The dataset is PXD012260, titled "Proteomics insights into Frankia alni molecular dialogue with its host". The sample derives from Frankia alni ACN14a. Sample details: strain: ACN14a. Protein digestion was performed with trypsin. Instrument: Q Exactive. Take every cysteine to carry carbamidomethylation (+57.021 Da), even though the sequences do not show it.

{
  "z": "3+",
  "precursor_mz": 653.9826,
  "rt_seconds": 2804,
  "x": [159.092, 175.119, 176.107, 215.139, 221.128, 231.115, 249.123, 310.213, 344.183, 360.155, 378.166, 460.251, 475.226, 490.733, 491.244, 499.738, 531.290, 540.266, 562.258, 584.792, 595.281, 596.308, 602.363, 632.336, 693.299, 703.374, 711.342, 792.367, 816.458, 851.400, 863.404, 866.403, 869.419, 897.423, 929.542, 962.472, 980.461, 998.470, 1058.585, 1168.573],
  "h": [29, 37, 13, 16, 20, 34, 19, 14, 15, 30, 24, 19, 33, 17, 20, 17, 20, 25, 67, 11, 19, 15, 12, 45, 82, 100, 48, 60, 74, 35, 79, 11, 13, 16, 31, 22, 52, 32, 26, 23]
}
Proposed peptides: {"REPGGVDWTVAVMSGNER": 0.99}
PTMs: none; Formula: C82H130N26O28S; Theoretical neutral mass: 1958.9269 Da; Precursor mass error: -0.5 ppm; Explained intensity: 54%; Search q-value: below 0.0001; Protein match: Uncharacterized protein (FRAAL2404, Q0RN40); Order not fixed by the main ion series: R1-D7, G15-E17
Peak identities: 159.092 imm W, 175.119 y1, 231.115 internal-VM, 475.226 y4, 490.733 b9-H2O 2+, 499.738 b9 2+, 540.266 b10-H2O 2+, 562.258 y5, 584.792 b11 2+, 693.299 y6, 711.342 b7, 792.367 y7, 863.404 y8, 897.423 b8, 962.472 y9, 980.461 b9-H2O, 998.470 b9, 1168.573 b11